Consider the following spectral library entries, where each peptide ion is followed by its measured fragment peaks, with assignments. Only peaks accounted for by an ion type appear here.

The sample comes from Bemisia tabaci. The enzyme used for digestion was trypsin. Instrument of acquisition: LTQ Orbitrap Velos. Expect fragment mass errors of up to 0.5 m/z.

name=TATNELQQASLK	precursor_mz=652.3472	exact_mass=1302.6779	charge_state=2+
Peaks
x 499.26; intensity 4.3; label b5-H2O
x 517.23; intensity 5.8; label b5
x 546.29; intensity 11.4; label y5
x 557.54; intensity 10.2; label y10-H2O^2
x 566.43; intensity 37.9; label y10^2
x 613.39; intensity 4.3; label b6-NH3
x 630.10; intensity 6.4; label b6
x 643.46; intensity 100.0; label precursor-H2O^2
x 674.37; intensity 16.1; label y6
x 675.39; intensity 4.1; label y6 iso1
x 758.41; intensity 3.9; label b7
x 787.43; intensity 18.4; label y7
x 788.41; intensity 6.5; label y7 iso1
x 886.45; intensity 3.4; label b8
x 916.43; intensity 7.3; label y8
x 917.41; intensity 3.5; label y8 iso1
x 939.36; intensity 3.3; label b9-H2O
x 940.33; intensity 3.5; label b9-NH3
x 957.30; intensity 7.0; label b9
x 1030.42; intensity 7.3; label y9
x 1131.45; intensity 6.8; label y10
x 1132.44; intensity 3.4; label y10 iso1
x 1139.43; intensity 3.4; label b11-H2O
$$$$
Probability correct: 99%